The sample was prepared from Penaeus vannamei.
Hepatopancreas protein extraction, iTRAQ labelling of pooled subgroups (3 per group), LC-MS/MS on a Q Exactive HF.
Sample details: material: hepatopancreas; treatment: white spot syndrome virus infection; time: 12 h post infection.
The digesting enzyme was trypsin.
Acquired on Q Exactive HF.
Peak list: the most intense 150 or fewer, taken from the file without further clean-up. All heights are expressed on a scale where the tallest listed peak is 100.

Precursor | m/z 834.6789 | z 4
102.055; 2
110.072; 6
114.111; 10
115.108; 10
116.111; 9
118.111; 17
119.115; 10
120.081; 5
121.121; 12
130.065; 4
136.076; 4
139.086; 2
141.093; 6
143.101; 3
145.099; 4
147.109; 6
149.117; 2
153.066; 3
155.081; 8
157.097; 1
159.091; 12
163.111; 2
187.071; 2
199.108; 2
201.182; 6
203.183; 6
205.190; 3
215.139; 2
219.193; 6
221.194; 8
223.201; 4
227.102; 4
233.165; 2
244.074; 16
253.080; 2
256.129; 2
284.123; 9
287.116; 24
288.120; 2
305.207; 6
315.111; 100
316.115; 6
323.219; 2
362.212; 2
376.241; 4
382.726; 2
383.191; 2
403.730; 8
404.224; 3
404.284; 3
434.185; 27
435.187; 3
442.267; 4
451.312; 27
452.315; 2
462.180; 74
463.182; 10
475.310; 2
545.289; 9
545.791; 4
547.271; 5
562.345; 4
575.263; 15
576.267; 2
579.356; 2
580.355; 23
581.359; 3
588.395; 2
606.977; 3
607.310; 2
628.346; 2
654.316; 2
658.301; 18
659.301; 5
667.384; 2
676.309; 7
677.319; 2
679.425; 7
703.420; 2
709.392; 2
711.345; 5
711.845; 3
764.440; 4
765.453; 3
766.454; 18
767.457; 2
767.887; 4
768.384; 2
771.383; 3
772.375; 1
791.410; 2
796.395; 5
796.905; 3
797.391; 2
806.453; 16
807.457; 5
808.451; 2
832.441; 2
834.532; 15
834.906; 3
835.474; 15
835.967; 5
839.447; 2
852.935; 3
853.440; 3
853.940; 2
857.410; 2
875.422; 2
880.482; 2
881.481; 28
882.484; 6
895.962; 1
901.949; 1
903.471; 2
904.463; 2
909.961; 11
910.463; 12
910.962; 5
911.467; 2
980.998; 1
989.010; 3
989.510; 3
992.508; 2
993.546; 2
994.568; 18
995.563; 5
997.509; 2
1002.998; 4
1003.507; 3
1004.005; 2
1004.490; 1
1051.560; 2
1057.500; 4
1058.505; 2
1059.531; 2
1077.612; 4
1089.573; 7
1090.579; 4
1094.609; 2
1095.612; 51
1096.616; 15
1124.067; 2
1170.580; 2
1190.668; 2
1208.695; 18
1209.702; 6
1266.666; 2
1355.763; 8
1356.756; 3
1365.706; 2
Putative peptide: (itraq8)-HWGEAGDIHNLGLNWIEPGEPEEK(itraq8)
Certainty: 99%
Formula: C136[13C]14H223N39[15N]2O45
Calculated monoisotopic mass: 3334.6832 Da
Precursor error: +1.0 ppm
Matched intensity: 29%
Cleavages seen: 18 of 23
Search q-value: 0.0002
Source protein: Putative proteasome activator complex subunit (C7M84_015753, A0A423SPV7)
Residues: 757-780
Organism: Penaeus vannamei
Neutral mass: 3334.686 Da
Residues whose order the peaks leave open: G3-D7, G19-E20
Ions assigned: 451.312 -> y1, 580.355 -> y2, 118.111 -> reporter ion, 806.453 -> y4, 121.121 -> reporter ion, 159.091 -> imm. W, 910.463 -> b14^2+ isotope, 909.961 -> b14^2+, 115.108 -> reporter ion, 119.115 -> reporter ion, 114.111 -> reporter ion, 284.123 -> internal EPG, 545.289 -> y7^2+, 116.111 -> reporter ion, 403.730 -> y4^2+, 1089.573 -> y7, 110.072 -> imm. H, 711.345 -> b10^2+, 796.395 -> b12^2+, 807.457 -> y4 isotope, 910.962 -> b14^2+ 2nd isotope, 442.267 -> b1, 767.887 -> b11^2+, 545.791 -> y7^2+ isotope, 1090.579 -> y7 isotope, 562.345 -> y2-18, 1057.500 -> b7, 1002.998 -> b15^2+, 1003.507 -> b15^2+ isotope, 853.440 -> b13^2+ isotope, 852.935 -> b13^2+, 581.359 -> y2 isotope, 711.845 -> b10^2+ isotope, 606.977 -> b14^3+, 654.316 -> b9^2+, 1058.505 -> b7 isotope, 1004.005 -> b15^2+ 2nd isotope, 607.310 -> b14^3+ isotope, 768.384 -> b11^2+ isotope, 102.055 -> imm. E, 853.940 -> b13^2+ 2nd isotope, 709.392 -> y3, 1170.580 -> b8, 452.315 -> y1 isotope, 903.471 -> y22^3+, 992.508 -> y6, 1124.067 -> b17^2+, 911.467 -> b14^2+ 3rd isotope, 628.346 -> b2, 1059.531 -> b16^2+